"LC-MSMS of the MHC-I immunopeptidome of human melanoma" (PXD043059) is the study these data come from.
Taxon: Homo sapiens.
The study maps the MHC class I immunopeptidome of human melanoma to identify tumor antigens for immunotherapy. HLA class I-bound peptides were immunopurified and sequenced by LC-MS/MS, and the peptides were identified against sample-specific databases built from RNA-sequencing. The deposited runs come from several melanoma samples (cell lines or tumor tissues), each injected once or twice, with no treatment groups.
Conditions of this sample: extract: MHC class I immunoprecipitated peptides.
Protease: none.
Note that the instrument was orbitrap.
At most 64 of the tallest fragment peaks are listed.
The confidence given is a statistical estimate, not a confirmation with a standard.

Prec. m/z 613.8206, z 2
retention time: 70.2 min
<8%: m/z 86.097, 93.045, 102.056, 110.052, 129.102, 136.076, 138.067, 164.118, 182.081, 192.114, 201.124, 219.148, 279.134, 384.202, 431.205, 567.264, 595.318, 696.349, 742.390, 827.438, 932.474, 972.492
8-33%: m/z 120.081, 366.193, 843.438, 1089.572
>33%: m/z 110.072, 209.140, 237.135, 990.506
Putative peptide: HVFTFGSRLY (99%)
Theoretical neutral mass: 1225.6244 Da
Error: +1.8 ppm
Share of listed intensity explained: 90%
Bonds covered: 7 of 9
Protein match: RNA polymerase II subunit A C-terminal domain phosphatase (CTDP1, Q9Y5B0)
Organism: Homo sapiens
Stretches of unproven order: G6-R8
Fragment matches: 182.081 [y1 +Y], 595.318 [y5], 742.390 [y6 +F], 843.438 [y7 +T], 990.506 [y8 +F], 1089.572 [y9 +V], 237.135 [b2 +HV], 384.202 [b3 +F], 932.474 [b8], 972.492 [y8-H2O], 366.193 [b3-H2O], 209.140 [a2], 86.097 [imm(L/I)], 110.072 [imm(H)], 120.081 [imm(F)], 136.076 [imm(Y)]